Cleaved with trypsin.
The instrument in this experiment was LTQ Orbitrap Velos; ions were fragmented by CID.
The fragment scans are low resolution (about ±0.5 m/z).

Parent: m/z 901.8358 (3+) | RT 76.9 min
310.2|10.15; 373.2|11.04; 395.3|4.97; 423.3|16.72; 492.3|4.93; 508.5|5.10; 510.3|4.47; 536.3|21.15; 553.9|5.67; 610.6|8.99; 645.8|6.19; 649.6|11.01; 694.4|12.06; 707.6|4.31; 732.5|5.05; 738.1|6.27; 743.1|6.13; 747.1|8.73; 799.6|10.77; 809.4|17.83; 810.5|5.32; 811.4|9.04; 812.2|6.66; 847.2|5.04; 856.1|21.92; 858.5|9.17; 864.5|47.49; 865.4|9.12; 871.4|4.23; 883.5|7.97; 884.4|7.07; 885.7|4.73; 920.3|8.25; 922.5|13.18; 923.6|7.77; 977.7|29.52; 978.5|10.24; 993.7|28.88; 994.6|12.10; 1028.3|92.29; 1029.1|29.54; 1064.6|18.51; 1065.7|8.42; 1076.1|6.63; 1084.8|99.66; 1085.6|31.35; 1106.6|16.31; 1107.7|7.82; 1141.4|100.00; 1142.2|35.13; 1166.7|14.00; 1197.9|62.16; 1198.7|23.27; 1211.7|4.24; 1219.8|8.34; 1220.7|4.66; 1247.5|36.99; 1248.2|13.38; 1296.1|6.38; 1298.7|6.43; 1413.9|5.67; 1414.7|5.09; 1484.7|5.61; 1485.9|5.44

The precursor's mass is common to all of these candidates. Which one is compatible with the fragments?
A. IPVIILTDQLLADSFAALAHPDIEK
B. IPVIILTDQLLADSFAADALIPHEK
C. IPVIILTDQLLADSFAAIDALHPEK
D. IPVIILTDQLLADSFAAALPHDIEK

C fits best. The number of matched b and y ions is 28 for A, 27 for B, 30 for C and 27 for D.

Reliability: very strong
Peak labels:
- b3+, 310.2
- y3+, 373.2
- b4+, 423.3
- y4-H2O+, 492.3
- a5+, 508.5
- y4+, 510.3
- b5+, 536.3
- b11++, 610.6
- b6+, 649.6
- y6+, 694.4
- y13++, 707.6
- b7-H2O+, 732.5
- b14-H2O++, 738.1
- y14++, 743.1
- b14++, 747.1
- y15++, 799.6
- y7+, 809.4
- y7+ iso1, 810.5
- b15-H2O++, 811.4
- y16++ or b16++, 856.1
- y24+++, 864.5
- y17++, 920.3
- y8+, 922.5
- y8+ iso1, 923.6
- y18++, 977.7
- y9+ or b9+, 993.7
- y19++, 1028.3
- y10+, 1064.6
- y10+ iso1, 1065.7
- y20++, 1084.8
- b10+, 1106.6
- b10+ iso1, 1107.7
- y21++, 1141.4
- y22++, 1197.9
- y11+, 1211.7
- b11+, 1219.8
- b11+ iso1, 1220.7
- y23++, 1247.5
- y24++, 1296.1
- y12+, 1298.7
- y13+, 1413.9
- y13+ iso1, 1414.7
- y14+, 1484.7
- y14+ iso1, 1485.9